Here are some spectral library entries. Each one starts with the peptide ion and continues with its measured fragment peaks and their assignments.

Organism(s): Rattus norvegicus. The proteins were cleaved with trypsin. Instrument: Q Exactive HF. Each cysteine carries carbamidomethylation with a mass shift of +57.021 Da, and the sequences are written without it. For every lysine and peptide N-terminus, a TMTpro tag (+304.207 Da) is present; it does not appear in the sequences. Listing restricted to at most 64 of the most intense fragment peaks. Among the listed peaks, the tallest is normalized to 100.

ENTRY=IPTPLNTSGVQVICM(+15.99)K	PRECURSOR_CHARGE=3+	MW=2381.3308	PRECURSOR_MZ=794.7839
m/z,Int.,label
110.07,8.0,
120.08,5.2,
136.08,5.9,
171.08,4.2,
183.15,5.3,int. PL-CO
200.14,8.3,int. LN-CO
211.14,5.0,int. PL
216.10,9.0,int. NT
228.13,14.7,int. LN
230.17,7.4,
285.16,6.9,int. GVQ
305.21,12.9,whole tag
323.22,7.3,
325.19,20.9,int. PLN
342.14,6.8,
372.19,4.6,int. SGVQ
388.29,6.9,
390.30,13.0,a1
417.30,6.0,
418.30,96.2,b1
426.23,6.8,int. TPLN
451.32,42.0,y1
534.36,20.5,y2-CH4SO
548.37,7.8,
552.28,4.4,
572.37,6.0,
575.33,18.3,
575.83,11.5,
598.35,23.7,y2
598.39,16.2,b3-H2O
615.40,6.8,
616.40,100.0,b3
694.39,64.4,y3-CH4SO
695.44,11.8,b4-H2O
713.45,7.2,b4
758.39,88.7,y3
797.42,5.6,
798.54,6.8,a5
807.47,54.1,y4-CH4SO
826.54,64.4,b5
871.47,58.2,y4
906.54,20.4,y5-CH4SO
922.57,6.2,b6-H2O
940.58,34.4,b6
970.54,20.7,y5
1016.58,4.6,
1017.57,6.3,
1023.61,18.9,b7-H2O
1034.60,13.4,y6-CH4SO
1041.63,53.9,b7
1080.59,6.3,
1081.57,5.5,y6-NH3
1092.63,16.6,
1098.60,13.1,y6
1110.65,14.3,b8-H2O
1128.66,9.6,b8
1140.69,6.7,
1167.67,42.0,b9-H2O
1185.68,24.7,b9
1267.73,4.8,b10-NH3
1284.75,18.2,b10
1412.81,5.1,b11
1511.88,9.6,b12
2380.36,7.6,
$$$$
Posterior probability: 99%

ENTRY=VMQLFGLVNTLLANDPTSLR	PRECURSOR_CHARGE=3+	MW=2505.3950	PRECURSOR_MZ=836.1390
m/z,Int.,label
120.08,26.1,F immonium
136.08,1.3,
143.12,1.8,int. GL-CO
171.11,1.3,int. GL
175.12,8.0,y1
198.09,4.0,int. NT-H2O
205.10,2.4,int. FG
214.12,2.3,int. VN
216.10,8.5,int. NT
283.18,1.6,
284.16,1.4,
288.20,1.8,y2
297.16,5.0,int. VNT-H2O
305.21,1.7,whole tag
311.17,2.1,int. NTL-H2O
315.17,3.4,int. VNT
318.18,3.8,int. LFG
329.18,1.3,int. NTL
348.26,4.3,
375.23,2.0,y3
376.29,1.9,a1
404.28,9.1,b1
451.32,2.2,
529.31,1.5,
535.32,9.7,b2
552.35,2.7,
555.32,2.2,y5-H2O
556.31,3.9,y5-NH3
573.34,79.4,y5
635.39,2.1,a3
663.38,51.4,b3
688.36,6.0,y6
723.39,1.3,
748.47,3.8,a4
775.46,1.6,
776.47,68.5,b4
785.38,1.9,y7-NH3
802.41,17.5,y7
856.42,2.3,y8-NH3
873.44,42.5,y8
895.54,3.1,a5
923.53,33.3,b5
969.50,2.8,y9-NH3
979.55,1.7,
980.56,100.0,b6
986.53,44.8,y9
1065.65,6.0,a7
1093.64,40.1,b7
1099.61,17.4,y10
1192.71,18.8,b8
1200.66,10.4,y11
1296.69,2.9,y12-H2O
1297.68,9.5,y12-NH3
1306.75,2.1,b9
1314.70,23.9,y12
1363.77,4.0,
1389.79,18.0,b10-H2O
1396.75,4.9,y13-NH3
1407.80,10.6,b10
1413.77,6.6,y13
1475.87,2.4,
1566.86,2.1,y15-NH3
1583.87,2.2,y15
1707.93,1.4,
$$$$
Posterior probability: 99%

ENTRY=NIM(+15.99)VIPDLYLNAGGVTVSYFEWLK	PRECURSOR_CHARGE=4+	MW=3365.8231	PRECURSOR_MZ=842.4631
m/z,Int.,label
120.08,24.9,F immonium
136.08,27.7,Y immonium
159.09,23.1,W immonium
175.12,4.8,
201.12,4.3,int. VT
213.09,13.8,int. PD
226.12,3.9,
230.17,6.0,
277.12,4.0,int. FE
282.14,4.1,
298.17,5.6,
305.21,6.6,whole tag
323.23,4.8,
326.17,20.6,int. IPD
348.26,9.0,
388.29,4.9,
418.30,4.1,
419.26,7.2,b1
440.28,3.8,
448.23,4.3,
451.32,98.7,y1
461.24,7.4,
470.31,3.7,
489.23,8.2,int. PDLY
532.34,22.6,b2
548.37,4.1,
564.40,57.8,y2
574.32,4.1,
580.36,4.6,
599.24,6.9,
602.32,4.3,int. PDLYL
615.38,4.4,b3-CH4SO
635.44,5.5,
679.38,63.4,b3
714.45,8.5,b4-CH4SO
716.36,5.9,int. PDLYLN
726.33,9.9,
750.49,29.1,y3
763.51,4.2,
778.44,79.6,b4
787.40,5.9,
827.53,13.6,b5-CH4SO
839.41,4.4,
863.53,6.4,a5
879.53,14.5,y4
891.53,100.0,b5
1000.52,3.9,
1026.59,13.0,y5
1065.59,4.7,
1083.55,3.6,
1098.47,3.8,
1099.51,8.1,
1103.61,9.8,b7
1189.66,6.5,y6
1194.63,7.8,
1206.73,4.3,
1216.70,9.2,b8
1276.69,13.4,y7
1361.80,9.9,
1379.76,4.4,b9
1476.81,4.9,y9
1529.89,5.9,
1677.92,11.4,b12
2527.45,20.7,
$$$$
Posterior probability: 99%

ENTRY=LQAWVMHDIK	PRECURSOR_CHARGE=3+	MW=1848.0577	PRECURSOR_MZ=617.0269
m/z,Int.,label
110.07,80.0,H immonium
159.09,70.5,W immonium
187.09,6.7,
230.17,12.0,
233.18,4.5,
241.11,4.7,int. MH-CO
253.09,24.2,int. HD
258.12,4.1,int. AW
269.11,14.1,int. MH
305.21,9.1,whole tag
309.20,4.4,
384.13,14.9,int. MHD
387.10,5.3,
388.29,4.8,
390.30,4.7,a1
418.30,23.1,b1
451.32,67.6,y1
483.20,4.1,int. VMHD
521.29,14.8,
538.35,9.5,
546.36,47.8,b2
564.40,64.4,y2
589.40,8.5,a3
634.37,15.6,
652.40,9.5,
661.37,6.1,
674.41,7.3,
678.43,5.0,
679.43,85.7,y3
717.41,8.2,
735.42,7.3,
773.48,17.2,
775.48,33.1,a4
798.48,4.4,y4-H2O
802.47,5.4,
803.47,100.0,b4
808.53,7.8,
816.49,85.0,y4
836.46,5.0,
864.46,24.0,
874.55,9.3,a5
902.54,76.6,b5
947.53,41.9,y5
977.55,5.7,
1033.58,39.2,b6
1046.60,13.9,y6
1066.64,5.7,
1127.54,5.0,
1130.55,5.9,
1170.64,7.1,b7
1213.68,4.3,
1232.68,5.6,y7
1285.67,44.2,b8
1303.71,4.1,y8
1398.75,6.1,b9
1528.79,6.3,
1535.82,5.4,
1538.83,5.0,
1539.82,7.0,
1544.86,4.9,
1675.92,5.5,
1687.93,19.7,
1691.94,45.3,
1849.06,31.5,precursor
$$$$
Posterior probability: 99%

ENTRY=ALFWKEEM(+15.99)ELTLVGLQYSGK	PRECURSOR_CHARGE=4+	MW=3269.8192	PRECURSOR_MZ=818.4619
m/z,Int.,label
110.07,7.9,
120.08,19.4,F immonium
136.08,26.0,Y immonium
143.12,7.0,int. GL-CO
159.09,11.6,W immonium
171.11,6.0,int. GL
175.12,6.2,
183.15,8.4,
211.14,5.2,
215.14,5.8,int. LT
230.17,9.2,
233.18,5.8,
242.15,5.1,int. LQ
258.11,6.1,
277.09,6.8,int. EM(+15.99)
305.21,8.7,whole tag
323.23,8.4,
326.17,7.5,
348.26,7.4,a1
376.25,6.4,b1
388.29,6.6,
451.32,33.5,y1
489.34,10.9,b2
508.34,47.0,y2
595.37,68.2,y3
624.38,11.1,
636.41,19.1,b3
654.31,5.9,
750.37,7.9,
758.44,67.9,y4
822.48,6.3,b4
852.48,15.9,
868.48,9.0,y5-H2O
869.47,12.0,y5-NH3
886.50,18.6,y5
1056.60,13.0,y7
1062.62,25.4,
1125.66,9.4,
1254.79,65.7,b5
1383.83,41.7,b6
1385.74,16.4,
1512.87,71.4,b7
1595.91,7.2,b8-CH4SO
1659.91,41.8,b8
1724.95,21.5,b9-CH4SO
1788.95,78.5,b9
1838.04,13.9,b10-CH4SO
1874.05,5.9,a10
1902.03,38.9,b10
1921.07,25.4,
1939.08,24.8,b11-CH4SO
1959.06,13.0,
1967.06,6.5,
1975.08,5.3,a11
1985.07,91.3,b11-H2O
2003.08,100.0,b11
2034.16,8.3,
2070.16,9.9,
2088.17,7.8,a12
2098.16,25.3,b12-H2O
2116.17,27.9,b12
2208.26,9.1,b14-CH4SO
2215.24,13.3,b13
2272.26,20.5,b14
$$$$
Posterior probability: 99%